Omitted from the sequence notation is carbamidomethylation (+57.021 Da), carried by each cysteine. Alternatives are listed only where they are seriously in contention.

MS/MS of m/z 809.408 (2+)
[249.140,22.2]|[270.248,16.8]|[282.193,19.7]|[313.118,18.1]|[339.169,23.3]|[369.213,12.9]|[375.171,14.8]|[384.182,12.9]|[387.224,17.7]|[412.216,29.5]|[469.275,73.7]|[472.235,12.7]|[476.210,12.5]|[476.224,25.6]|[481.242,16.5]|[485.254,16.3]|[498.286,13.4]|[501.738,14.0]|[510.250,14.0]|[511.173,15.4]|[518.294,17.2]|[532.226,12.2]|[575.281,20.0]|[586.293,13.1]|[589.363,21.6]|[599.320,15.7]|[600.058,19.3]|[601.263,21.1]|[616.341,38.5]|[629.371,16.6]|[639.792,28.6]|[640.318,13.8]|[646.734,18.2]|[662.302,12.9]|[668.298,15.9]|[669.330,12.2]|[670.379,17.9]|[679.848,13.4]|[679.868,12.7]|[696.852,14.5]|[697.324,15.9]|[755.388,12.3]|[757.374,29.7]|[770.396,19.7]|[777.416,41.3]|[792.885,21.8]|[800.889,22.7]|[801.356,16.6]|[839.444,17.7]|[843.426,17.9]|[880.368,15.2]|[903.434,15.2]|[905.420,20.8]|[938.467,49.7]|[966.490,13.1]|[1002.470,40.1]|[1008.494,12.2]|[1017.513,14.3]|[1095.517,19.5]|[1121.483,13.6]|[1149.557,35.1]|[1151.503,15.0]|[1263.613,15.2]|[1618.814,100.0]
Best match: NLQLFPGDEKPGM[Oxidation]R
Conf.: probable
Mods: oxidation on M13
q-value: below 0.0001
Taxon: Schizosaccharomyces pombe
Neutral mass: 1616.801 Da
Stretches of unproven order: N1-L4, G7-K10, P11-R14
Ions assigned: 476.224 y4; 905.420 y8; 1002.470 y9; 501.738 y9^2; 1149.557 y10; 575.281 y10^2; 469.275 b4; 616.341 b5; 938.467 y9-CH4SO; 339.169 b3-NH3; 599.320 b5-NH3; 640.318 b12-NH3^2; 800.889 p-NH3^2

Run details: The biological source of the sample is Schizosaccharomyces pombe 927. The sample: material: mitochondria; extract: anti-cMyc immunoprecipitate. The peptides result from digestion with trypsin. For these measurements the instrument was timsTOF Pro.